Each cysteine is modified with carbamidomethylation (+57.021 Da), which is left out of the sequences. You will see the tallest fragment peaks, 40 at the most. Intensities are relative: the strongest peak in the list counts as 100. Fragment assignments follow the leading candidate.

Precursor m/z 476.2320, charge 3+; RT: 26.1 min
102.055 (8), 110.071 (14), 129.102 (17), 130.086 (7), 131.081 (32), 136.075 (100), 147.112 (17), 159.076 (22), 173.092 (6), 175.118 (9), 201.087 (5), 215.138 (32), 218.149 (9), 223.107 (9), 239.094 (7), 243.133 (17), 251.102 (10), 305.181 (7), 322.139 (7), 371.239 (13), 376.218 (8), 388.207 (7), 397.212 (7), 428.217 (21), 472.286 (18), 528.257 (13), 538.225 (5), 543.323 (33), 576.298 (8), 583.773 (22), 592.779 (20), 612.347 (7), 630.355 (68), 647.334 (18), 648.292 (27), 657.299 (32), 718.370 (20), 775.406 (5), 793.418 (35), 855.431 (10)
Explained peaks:
m/z 147.112: y_1
m/z 218.149: y_2
m/z 305.181: y_3
m/z 376.218: y_4
m/z 576.298: y_6
m/z 647.334: y_7
m/z 718.370: y_8
m/z 855.431: y_9
m/z 428.217: y_9 2+
m/z 528.257: y_11 2+
m/z 592.779: y_12 2+
m/z 657.299: y_13 2+
m/z 243.133: b_2
m/z 129.102: y_1-H2O
m/z 130.086: y_1-NH3
m/z 583.773: y_12-H2O 2+
m/z 648.292: y_13-H2O 2+
m/z 215.138: a_2
m/z 131.081: int AS-CO
m/z 159.076: int AS
m/z 173.092: int EA-CO
m/z 201.087: int EA
m/z 102.055: imm E
m/z 110.071: imm H
Best match: IEEAEHAAAEASAK - near certain, 99%
Intensity explained: 54%; Bond coverage: 11 of 13; Neutral mass: 1425.674 Da; Stretches of unproven order: A4-E5, A9-E10

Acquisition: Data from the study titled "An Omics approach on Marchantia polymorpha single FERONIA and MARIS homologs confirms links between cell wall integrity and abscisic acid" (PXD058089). The sample was taken from Marchantia polymorpha. Conditions of this sample: run type: fraction series; material: thallus with rhizoids; pooled conditions: Tak-1, Tak-2, Mpfer-1, Mpmri-1; extract: strong cation exchange fractionation; fraction: SCX fraction 6. The proteins had been digested by trypsin. The fragmentation method was HCD, and the measurements were made on Q Exactive Plus.